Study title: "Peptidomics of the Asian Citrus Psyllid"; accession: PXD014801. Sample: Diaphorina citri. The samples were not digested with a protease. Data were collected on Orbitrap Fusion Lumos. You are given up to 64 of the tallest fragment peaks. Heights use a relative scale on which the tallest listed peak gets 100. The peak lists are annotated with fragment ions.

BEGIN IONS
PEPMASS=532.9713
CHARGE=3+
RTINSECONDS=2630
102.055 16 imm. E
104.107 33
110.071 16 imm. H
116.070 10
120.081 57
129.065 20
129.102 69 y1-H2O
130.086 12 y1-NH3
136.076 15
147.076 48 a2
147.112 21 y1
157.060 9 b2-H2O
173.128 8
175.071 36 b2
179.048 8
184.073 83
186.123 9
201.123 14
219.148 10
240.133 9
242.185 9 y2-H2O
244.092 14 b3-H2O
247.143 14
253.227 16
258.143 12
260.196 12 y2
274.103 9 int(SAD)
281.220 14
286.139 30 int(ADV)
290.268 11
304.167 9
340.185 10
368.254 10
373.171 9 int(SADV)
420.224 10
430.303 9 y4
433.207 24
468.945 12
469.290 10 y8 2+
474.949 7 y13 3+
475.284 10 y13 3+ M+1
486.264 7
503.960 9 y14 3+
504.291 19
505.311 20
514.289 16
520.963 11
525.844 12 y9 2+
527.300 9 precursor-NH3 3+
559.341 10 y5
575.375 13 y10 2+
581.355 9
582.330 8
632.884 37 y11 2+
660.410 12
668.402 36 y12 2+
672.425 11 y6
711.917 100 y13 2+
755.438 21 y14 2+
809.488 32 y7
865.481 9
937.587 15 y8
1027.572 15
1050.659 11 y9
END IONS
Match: SSSADVLKHLEGLIK
Est. probability: 0.99
Modified residues: none
Formula: C70H121N19O23
Precursor error: +2.4 ppm
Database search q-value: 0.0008
Taxon: Diaphorina citri